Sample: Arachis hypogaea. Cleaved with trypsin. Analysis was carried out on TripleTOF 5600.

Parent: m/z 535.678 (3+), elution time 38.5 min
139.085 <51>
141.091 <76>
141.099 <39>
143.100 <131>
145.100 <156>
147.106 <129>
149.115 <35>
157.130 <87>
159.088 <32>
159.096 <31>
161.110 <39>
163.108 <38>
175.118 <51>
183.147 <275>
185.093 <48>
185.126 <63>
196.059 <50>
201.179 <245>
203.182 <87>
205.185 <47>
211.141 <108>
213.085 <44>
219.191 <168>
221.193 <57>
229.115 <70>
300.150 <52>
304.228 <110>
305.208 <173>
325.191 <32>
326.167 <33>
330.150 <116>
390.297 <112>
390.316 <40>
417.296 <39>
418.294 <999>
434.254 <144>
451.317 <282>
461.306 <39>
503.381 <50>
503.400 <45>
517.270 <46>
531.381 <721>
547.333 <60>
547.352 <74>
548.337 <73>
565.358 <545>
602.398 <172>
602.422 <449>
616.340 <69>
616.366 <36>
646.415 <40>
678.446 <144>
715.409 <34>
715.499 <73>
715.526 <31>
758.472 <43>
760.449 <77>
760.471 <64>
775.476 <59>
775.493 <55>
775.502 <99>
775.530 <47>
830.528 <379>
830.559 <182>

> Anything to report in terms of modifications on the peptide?
Yes, this peptide has an iTRAQ 8-plex tag on the N-terminus and an iTRAQ 8-plex tag on K9.

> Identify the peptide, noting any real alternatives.
[+304.2054]-LIALDPLNK[+304.2054] (99%)

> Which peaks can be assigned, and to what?
| m/z | ion |
|---|---|
| 451.317 | y1 |
| 565.358 | y2 |
| 678.446 | y3 |
| 775.502 | y4 |
| 418.294 | b1 |
| 531.381 | b2 |
| 602.422 | b3 |
| 715.499 | b4 |
| 830.528 | b5 |
| 547.352 | y2-18 |
| 548.337 | y2-17 |
| 758.472 | y4-17 |
| 390.297 | a1 |
| 503.381 | a2 |
| 185.093 | DP-28 internal |
| 185.126 | IA internal |
| 213.085 | DP internal |

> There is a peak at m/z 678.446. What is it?
m/z 678.446 is identified as y3, representing the last 3 residues (LNK), charge 1+.

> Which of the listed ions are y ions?
y1, y2, y3 and y4.

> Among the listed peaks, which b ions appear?
b1, b2, b3, b4 and b5.